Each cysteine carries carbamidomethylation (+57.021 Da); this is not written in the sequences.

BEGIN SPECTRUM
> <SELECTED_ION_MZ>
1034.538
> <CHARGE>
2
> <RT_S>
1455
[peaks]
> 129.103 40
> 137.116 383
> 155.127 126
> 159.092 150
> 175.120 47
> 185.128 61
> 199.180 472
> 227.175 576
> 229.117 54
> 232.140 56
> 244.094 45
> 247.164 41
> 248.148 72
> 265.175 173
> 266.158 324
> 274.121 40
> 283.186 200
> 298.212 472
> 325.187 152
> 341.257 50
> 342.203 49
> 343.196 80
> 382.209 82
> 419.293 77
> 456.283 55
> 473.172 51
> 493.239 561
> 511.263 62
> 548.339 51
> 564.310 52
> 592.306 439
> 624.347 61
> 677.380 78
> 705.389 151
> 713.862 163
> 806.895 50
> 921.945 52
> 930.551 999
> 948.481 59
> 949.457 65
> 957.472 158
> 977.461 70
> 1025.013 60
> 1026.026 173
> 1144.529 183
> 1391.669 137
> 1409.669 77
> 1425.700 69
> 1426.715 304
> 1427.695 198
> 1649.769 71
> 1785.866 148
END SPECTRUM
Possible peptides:
* ILAASWPQNR(+10)EDEEK(+8)QK(+8) (confidence 99%)
PTMs: a heavy SILAC label on R10, a heavy SILAC label on K15 and a heavy SILAC label on K17; Molecular formula: C70[13C]18H140N18[15N]8O30; Theoretical neutral mass: 2067.0595 Da; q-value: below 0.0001; Protein match: DNA repair protein complementing XP-C cells (XPC, Q01831); Position in protein: 899-915; Neutral mass: 2067.061 Da; Order not shown by the fragments: A4-S5, P7-D12
Fragment annotation: 155.13 [y1]; 283.19 [y2]; 419.29 [y3]; 548.34 [y4]; 677.38 [y5]; 1426.72 [y11]; 713.86 [y11^2]; 806.90 [y12^2]; 227.18 [b2]; 298.21 [b3]; 456.28 [b5]; 1391.67 [b12]; 1649.77 [b14]; 1785.87 [b15]; 957.47 [b16^2]; 137.12 [y1-H2O]; 265.18 [y2-H2O]; 266.16 [y2-NH3]; 592.31 [y9-H2O^2]; 1409.67 [y11-NH3]; 624.35 [b6-H2O]; 948.48 [b16-H2O^2]; 199.18 [a2]; 1026.03 [precursor-NH3^2]; 185.13 [internal LA]; 343.20 [internal LAAS]; 159.09 [imm. W]

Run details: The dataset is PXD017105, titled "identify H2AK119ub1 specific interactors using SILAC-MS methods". The biological source of the sample is Homo sapiens. Peptides were generated by digestion with trypsin. MS2 spectra: HCD, acquired on Q Exactive.